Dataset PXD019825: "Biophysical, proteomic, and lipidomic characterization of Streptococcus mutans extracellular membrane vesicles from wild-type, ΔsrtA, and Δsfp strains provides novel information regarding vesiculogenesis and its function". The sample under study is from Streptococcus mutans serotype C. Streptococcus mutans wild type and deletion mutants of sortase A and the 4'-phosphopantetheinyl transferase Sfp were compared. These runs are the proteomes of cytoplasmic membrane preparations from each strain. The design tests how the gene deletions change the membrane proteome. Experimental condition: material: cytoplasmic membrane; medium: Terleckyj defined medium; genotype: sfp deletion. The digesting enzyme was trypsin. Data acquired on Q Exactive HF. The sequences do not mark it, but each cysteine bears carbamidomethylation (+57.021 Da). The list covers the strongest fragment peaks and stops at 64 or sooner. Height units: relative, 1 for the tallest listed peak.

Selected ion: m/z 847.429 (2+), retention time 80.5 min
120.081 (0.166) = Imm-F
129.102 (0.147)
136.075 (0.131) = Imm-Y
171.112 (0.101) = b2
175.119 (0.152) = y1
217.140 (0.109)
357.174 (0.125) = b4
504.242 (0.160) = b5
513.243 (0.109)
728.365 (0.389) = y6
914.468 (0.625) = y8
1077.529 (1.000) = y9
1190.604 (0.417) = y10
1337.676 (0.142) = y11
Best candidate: IGADFLYSVSTLHDR [0.99]
Molecular formula: C76H116N20O24
Calculated monoisotopic mass: 1692.8471 Da
Bond coverage: 7 of 14
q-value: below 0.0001
Source protein: Elongation factor G (fusA, Q8DVV4)
Observed mass: 1692.843 Da
Order taken from the database: I1-G2, A3-D4, S8-V9, S10-D14